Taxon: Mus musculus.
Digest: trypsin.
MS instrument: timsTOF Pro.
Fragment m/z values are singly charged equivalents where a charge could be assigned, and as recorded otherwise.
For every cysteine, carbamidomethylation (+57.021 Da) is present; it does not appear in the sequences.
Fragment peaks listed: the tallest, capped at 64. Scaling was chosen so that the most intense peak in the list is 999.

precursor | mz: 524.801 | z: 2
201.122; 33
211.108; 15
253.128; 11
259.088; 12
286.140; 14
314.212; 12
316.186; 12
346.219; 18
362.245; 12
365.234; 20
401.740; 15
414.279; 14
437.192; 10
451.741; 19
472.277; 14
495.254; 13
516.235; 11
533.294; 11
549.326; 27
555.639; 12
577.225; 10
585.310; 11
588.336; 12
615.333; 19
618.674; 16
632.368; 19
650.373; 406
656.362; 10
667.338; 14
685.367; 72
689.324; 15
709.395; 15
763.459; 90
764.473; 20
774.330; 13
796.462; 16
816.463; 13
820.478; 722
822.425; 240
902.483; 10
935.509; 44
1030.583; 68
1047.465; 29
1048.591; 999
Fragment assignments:
a2	201.12
b2-H2O	211.11
b3	286.14
int. TK(+86.04)	316.19
y7-H2O²⁺	401.74
b8²⁺	451.74
y4	549.33
y5-H2O	632.37
y5	650.37
y6	763.46
y7	820.48
b8	902.48
precursor	1048.59
Plausible peptides: {"DLGITK(+86.04)TSK": "80%", "DLGITKTSK(+86.04)": "10%"}
Too few site-determining ions to place the modification firmly.
Protein match: Xaa-Pro aminopeptidase 3 (Xpnpep3, B7ZMP1) | Residues: 398-406 | Measured neutral mass: 1047.587 Da